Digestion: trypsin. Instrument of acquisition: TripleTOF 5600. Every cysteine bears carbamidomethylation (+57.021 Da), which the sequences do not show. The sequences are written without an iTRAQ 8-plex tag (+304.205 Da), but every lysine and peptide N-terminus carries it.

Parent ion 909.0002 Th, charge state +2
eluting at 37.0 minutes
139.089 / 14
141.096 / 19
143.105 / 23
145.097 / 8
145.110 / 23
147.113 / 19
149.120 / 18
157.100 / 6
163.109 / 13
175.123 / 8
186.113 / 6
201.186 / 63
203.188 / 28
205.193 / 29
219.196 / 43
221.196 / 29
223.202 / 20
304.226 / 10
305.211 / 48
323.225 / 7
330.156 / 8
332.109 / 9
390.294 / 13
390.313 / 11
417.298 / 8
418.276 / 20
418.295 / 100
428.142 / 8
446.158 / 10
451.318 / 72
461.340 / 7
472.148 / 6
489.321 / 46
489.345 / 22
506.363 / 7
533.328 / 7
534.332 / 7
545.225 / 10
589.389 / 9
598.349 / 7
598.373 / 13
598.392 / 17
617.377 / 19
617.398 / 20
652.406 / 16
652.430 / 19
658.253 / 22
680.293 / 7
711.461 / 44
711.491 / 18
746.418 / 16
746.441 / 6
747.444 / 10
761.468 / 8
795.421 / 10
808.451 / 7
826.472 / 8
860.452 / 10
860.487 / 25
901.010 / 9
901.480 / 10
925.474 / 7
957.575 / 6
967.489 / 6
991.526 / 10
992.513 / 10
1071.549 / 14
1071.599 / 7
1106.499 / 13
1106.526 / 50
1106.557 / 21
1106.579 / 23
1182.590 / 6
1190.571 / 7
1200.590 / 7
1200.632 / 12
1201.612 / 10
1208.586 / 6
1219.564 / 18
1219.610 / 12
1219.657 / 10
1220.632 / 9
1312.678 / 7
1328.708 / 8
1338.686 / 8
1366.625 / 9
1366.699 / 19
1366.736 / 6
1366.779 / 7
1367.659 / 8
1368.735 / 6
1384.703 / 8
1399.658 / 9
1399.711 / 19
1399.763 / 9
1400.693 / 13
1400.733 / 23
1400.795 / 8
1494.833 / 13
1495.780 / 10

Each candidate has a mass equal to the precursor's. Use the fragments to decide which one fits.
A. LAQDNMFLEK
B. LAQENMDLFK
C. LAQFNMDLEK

B (LAQENMDLFK). Match counts for b and y ions: 7 for A, 15 for B and 7 for C.

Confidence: 0.99
Fragment annotation:
ion	m/z
y1	451.318
y2	598.392
y3	711.461
y6	1071.599
y7	1200.632
y8	1328.708
y9	1399.711
b1	418.295
b2	489.345
b3	617.398
b4	746.441
b5	860.487
b6	991.526
b7	1106.557
b8	1219.610
b9	1366.699
y7-H2O	1182.590
b8-H2O	1201.612
a2	461.340
a3	589.389